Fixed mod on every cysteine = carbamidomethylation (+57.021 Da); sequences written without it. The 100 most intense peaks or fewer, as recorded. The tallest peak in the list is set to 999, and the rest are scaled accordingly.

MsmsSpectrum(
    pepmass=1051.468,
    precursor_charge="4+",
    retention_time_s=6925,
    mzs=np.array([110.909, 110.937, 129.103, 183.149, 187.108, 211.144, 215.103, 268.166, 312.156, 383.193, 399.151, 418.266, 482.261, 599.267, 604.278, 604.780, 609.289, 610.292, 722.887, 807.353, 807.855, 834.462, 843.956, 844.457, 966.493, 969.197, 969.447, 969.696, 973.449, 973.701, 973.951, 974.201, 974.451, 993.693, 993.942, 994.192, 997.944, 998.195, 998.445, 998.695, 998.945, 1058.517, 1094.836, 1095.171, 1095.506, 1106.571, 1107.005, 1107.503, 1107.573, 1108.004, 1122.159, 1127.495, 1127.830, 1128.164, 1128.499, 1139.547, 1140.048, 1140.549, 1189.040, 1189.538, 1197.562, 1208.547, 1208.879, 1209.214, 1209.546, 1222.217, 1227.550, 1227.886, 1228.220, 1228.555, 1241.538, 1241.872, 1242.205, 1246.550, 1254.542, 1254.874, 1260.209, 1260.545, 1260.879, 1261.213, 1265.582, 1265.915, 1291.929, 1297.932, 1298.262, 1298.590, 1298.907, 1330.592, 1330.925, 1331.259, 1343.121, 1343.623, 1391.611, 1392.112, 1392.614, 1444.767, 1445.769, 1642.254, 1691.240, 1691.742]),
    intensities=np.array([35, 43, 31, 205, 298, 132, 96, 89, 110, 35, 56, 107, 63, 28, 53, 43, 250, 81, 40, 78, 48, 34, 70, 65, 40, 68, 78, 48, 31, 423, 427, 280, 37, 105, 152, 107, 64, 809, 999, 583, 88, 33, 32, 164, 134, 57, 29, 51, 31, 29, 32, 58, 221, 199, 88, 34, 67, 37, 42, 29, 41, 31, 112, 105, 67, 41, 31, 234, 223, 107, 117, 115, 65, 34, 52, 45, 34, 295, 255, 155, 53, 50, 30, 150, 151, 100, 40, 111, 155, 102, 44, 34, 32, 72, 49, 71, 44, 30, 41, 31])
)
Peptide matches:
* DVPLGPEDPKEEDGSFDYS[+79.9663]DEDNKPLQGSQTSLDGTIK	very high
Modified residues: phosphorylation on S19
Formula: C175H269N44O74P
Calculated mass: 4201.8376 Da
Share of listed intensity explained: 19%
Protein match: Neurofascin (NFASC, O94856)
Residues: 1253-1290
Precursor neutral mass: 4201.843 Da
Order not fixed by the main ion series: D1-V2, P6-D8, P9-D13, G14-Y18, S19-D22, N23-K24, P25-Q27, G28-Q30, T31-D34, G35-K38
Annotation: 187.108 = a(2), 1127.830 = y(30)^3+i, 1128.164 = y(30)^3+2i, 312.156 = b(3), 418.266 = y(4), 215.103 = b(2), 1128.499 = y(30)^3+3i, 1392.112 = y(25)^2+i, 1444.767 = y(14), 843.956 = y(16)^2, 1140.048 = y(21)-98^2+i, 844.457 = y(16)^2+i, 997.944 = y(36)^4, 482.261 = b(5), 1127.495 = y(30)^3, 1106.571 = y(11), 1107.503 = y(20)^2+i, 1392.614 = y(25)^2+2i, 1445.769 = y(14)+i, 722.887 = y(14)^2, 1140.549 = y(21)-98^2+2i, 834.462 = y(8), 1260.209 = y(34)^3, 1139.547 = y(21)-98^2, 1391.611 = y(25)^2, 1107.573 = y(11)+i, 129.103 = y(1)-18, 1107.005 = y(20)^2, 1108.004 = y(20)^2+2i

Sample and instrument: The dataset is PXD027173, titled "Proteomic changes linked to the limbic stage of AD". Sample from Homo sapiens. Sample conditions: material: brain tissue, entorhinal cortex; clinical group: Alzheimer's disease (Braak stage III-IV); extract: Fe(III)-IMAC phosphopeptide enrichment. The digest was prepared with trypsin. Mass spectrometer: Q Exactive HF. Fragmentation method: HCD.